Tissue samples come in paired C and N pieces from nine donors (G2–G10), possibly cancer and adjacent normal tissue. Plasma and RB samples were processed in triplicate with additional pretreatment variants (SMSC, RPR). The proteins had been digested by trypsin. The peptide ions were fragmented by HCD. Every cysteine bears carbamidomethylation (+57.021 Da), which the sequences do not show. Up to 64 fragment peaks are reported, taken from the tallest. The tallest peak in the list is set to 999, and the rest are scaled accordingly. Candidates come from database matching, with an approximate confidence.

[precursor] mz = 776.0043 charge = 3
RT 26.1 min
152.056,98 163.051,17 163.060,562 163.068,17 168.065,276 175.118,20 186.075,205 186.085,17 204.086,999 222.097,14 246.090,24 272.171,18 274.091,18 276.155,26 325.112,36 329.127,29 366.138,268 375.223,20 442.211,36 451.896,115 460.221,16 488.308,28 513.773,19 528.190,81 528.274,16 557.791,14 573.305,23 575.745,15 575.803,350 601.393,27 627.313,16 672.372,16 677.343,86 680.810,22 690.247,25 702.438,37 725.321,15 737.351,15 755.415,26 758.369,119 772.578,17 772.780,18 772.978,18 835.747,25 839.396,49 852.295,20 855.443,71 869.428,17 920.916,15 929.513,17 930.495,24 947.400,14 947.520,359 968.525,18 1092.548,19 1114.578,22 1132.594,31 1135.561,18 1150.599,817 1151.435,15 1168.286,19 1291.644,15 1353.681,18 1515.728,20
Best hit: N[Glycan:HexNAc2Hex6]MTLLVEK (probable)
PTMs: an N-glycan of composition HexNAc2Hex6 on N1
Monoisotopic mass: 2324.9914 Da
Bonds covered: 5 of 7
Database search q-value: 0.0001
Precursor neutral mass: 2324.991 Da
Order not shown by the fragments: N1-M2, E7-K8
Marked peaks: 204.086 [ox HexNAc] | 1150.599 [Y1] | 947.520 [Y0] | 575.803 [Y1²⁺] | 168.065 [ox HexNAc-2H2O] | 366.138 [ox HexHexNAc] | 186.075 [ox HexNAc-H2O] | 758.369 [Y3²⁺] | 451.896 [Y2³⁺] | 677.343 [Y2²⁺] | 528.190 [ox Hex2HexNAc] | 839.396 [Y4²⁺] | 702.438 [y6] | 442.211 [b4-H2O] | 329.127 [b3-H2O] | 488.308 [y4] | 601.393 [y5] | 276.155 [y2] | 246.090 [b2] | 573.305 [b5] | 1515.728 [Y3] | 375.223 [y3] | 1353.681 [Y2] | 460.221 [b4] | 672.372 [b6]